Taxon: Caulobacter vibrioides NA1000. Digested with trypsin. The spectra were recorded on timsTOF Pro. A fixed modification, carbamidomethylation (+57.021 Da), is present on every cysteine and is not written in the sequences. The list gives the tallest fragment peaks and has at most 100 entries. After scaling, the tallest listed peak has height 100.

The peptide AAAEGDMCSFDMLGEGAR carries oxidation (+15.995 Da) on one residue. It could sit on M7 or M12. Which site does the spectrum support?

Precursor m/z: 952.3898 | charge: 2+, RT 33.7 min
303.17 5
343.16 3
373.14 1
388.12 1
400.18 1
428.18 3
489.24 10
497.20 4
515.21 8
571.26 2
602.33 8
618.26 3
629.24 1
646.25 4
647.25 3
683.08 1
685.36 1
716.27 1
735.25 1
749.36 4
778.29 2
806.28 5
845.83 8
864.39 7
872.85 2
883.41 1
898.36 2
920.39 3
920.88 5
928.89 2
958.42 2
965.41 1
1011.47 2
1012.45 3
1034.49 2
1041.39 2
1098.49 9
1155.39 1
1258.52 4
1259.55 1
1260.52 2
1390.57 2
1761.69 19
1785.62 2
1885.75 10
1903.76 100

Assigned site M12: AAAEGDMCSFDM(ox)LGEGAR. The evidence from b8 at 806.28, y8 at 864.39 and y10 at 1098.49 fits M12 and not M7.

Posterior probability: 0.99
Assigned peaks:
303.17 → y3
343.16 → b4
373.14 → internal AEGD
400.18 → b5
489.24 → y5
497.20 → b6-18
515.21 → b6
602.33 → y6
618.26 → a7
646.25 → b7
749.36 → y7
778.29 → a8
806.28 → b8
845.83 → y15^2
864.39 → y8
872.85 → y16-17^2
920.39 → p-64^2
920.88 → p-64^2 13C
1011.47 → y9
1034.49 → y10-64
1098.49 → y10
1258.52 → y11
1761.69 → y16
1903.76 → p